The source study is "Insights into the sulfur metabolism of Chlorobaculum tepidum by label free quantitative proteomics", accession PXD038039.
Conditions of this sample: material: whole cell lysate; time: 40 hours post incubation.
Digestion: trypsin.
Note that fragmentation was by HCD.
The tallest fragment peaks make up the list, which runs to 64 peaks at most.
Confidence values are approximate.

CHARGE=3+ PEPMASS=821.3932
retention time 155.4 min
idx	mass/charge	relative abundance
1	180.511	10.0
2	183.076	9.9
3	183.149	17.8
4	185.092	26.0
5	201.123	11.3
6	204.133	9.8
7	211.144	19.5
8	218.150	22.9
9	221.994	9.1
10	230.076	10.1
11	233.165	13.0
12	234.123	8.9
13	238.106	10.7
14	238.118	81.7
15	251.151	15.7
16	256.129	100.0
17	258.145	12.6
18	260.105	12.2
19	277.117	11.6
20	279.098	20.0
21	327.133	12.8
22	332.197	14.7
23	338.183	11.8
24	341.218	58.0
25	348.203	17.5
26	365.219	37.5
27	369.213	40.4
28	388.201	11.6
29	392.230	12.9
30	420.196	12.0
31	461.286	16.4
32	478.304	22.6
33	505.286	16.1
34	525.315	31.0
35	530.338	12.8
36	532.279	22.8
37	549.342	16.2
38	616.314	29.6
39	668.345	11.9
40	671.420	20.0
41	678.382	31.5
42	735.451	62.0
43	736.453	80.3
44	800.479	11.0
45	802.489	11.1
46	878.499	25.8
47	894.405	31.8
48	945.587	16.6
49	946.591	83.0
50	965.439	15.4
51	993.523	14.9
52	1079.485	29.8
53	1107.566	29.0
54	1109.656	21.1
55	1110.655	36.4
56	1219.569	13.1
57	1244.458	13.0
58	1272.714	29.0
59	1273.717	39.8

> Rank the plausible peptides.
KMQEVYDANFENDSLEALFAK
Confidence: 0.99
Next best: nothing close

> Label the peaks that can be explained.
y2-NH3+ (201.123), y2+ (218.150), int. ALF (332.197), y3+ (365.219), b3+ (388.201), y4+ (478.304), y5+ (549.342), b5+ (616.314), y6+ (678.382), y8+ (878.499), b7+ (894.405), b8+ (965.439), y9+ (993.523), b9+ (1079.485), y10+ (1107.566)